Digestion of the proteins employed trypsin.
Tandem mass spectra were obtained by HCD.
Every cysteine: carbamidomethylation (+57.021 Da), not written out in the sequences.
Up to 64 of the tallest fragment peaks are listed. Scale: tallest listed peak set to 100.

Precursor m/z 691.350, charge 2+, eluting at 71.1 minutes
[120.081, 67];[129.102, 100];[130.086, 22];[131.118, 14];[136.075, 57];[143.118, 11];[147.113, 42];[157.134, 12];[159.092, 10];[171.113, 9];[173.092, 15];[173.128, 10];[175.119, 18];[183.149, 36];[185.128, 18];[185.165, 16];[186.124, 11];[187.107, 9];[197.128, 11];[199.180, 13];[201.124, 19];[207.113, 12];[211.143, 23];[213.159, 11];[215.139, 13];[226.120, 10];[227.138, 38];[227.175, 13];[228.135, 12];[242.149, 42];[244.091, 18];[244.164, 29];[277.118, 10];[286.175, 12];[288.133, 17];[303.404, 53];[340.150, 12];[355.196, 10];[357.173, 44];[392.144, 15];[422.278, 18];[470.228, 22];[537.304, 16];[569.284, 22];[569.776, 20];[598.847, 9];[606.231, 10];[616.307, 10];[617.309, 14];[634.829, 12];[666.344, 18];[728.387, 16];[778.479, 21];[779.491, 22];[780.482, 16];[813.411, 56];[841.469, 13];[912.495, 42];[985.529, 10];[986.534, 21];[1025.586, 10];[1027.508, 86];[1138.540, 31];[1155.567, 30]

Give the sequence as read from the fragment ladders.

The precursor is at m/z 691.350, its charge is 2+, and its neutral mass is 1380.685 Da.

y series, read from the C-terminus, starting from water plus a proton (19.018):
y1 147.113: +128.095 = K
y3 422.278: +275.165 = possibly F + K
y4 537.304: +115.026 = D
y5 666.344: +129.040 = E
y6 813.411: +147.067 = F
y7 912.495: +99.084 = V
y8 1027.508: +115.013 = D
y9 1155.567: +128.059 = Q
Whole peptide (MH+) minus the last y ion: 226.13 = a stretch of undetermined residues

Start at 1.007 (a proton) and follow the b series from the N-terminus:
b ion 227.138: +226.131 = a stretch of undetermined residues
b ion 355.196: +128.058 = Q
b ion 470.228: +115.032 = D
b ion 569.284: +99.056 = V

Partial sequence: <gap 226.131>QDVFED<gap 275.165>K.

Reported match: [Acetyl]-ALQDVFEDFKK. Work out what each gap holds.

[Acetyl]-AL weighs 226.132, for the gap of 226.131.
FK weighs 275.163, for the gap of 275.165.
The whole peptide comes to 1380.693 Da, against 1380.685 measured.

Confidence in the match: 0.90
Assigned peaks:
m/z 129.102: y1-H2O
m/z 1027.508: y8
m/z 120.081: immonium F
m/z 813.411: y6
m/z 147.113: y1
m/z 912.495: y7
m/z 227.138: b2
m/z 1138.540: y9-NH3
m/z 1155.567: y9
m/z 470.228: b4
m/z 569.284: b5
m/z 130.086: y1-NH3
m/z 569.776: y9-NH3++
m/z 666.344: y5
m/z 422.278: y3
m/z 537.304: y4
m/z 392.144: internal-FED
m/z 634.829: y10++
m/z 355.196: b3